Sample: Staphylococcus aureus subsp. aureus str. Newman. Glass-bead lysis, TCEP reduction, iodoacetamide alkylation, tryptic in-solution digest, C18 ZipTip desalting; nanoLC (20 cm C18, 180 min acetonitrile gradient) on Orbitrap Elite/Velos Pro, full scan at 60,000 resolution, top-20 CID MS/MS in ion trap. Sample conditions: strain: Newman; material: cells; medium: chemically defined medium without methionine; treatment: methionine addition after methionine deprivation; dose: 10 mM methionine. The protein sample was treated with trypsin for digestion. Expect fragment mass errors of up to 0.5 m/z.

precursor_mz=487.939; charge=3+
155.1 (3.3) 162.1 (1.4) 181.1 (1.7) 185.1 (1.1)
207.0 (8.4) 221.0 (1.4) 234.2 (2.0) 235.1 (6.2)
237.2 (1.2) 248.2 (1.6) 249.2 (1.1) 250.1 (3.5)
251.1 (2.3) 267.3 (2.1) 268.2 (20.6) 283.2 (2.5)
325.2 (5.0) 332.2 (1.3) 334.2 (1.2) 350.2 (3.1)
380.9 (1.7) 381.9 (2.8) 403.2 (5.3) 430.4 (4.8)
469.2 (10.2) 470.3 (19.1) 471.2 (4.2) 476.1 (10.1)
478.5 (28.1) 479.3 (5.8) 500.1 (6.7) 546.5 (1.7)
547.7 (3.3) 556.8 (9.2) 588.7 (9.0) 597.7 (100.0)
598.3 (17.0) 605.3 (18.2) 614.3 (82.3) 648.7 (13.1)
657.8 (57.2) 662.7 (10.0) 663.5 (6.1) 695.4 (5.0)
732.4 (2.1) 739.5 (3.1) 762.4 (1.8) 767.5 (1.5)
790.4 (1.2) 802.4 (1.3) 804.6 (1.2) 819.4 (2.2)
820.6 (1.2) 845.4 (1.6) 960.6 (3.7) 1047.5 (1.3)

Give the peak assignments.
y1 at 155.1; y2 at 268.2; y9++ at 556.8; y10++ at 614.3; y11++ at 657.8; b2 at 235.1; b3 at 350.2; b10++ at 597.7; y2-H2O at 250.1; y10-H2O++ at 605.3; b10-H2O++ at 588.7; a2 at 207.0

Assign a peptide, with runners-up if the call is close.
FSDITENK[Label:13C(6)15N(2)]K[Label:13C(6)15N(2)]DIK[Label:13C(6)15N(2)]
ID confidence: very strong
Could also be: none in contention

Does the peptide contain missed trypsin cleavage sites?
No missed sites.

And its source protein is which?
Lipoprotein (NWMN_0782, A0A0H3K6X5), residues 167 to 178.

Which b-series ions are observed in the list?
b2, b3 and b10.

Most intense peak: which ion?
The ion b10++ accounts for m/z 597.7: the first 10 residues (FSDITENKKD), charge 2+.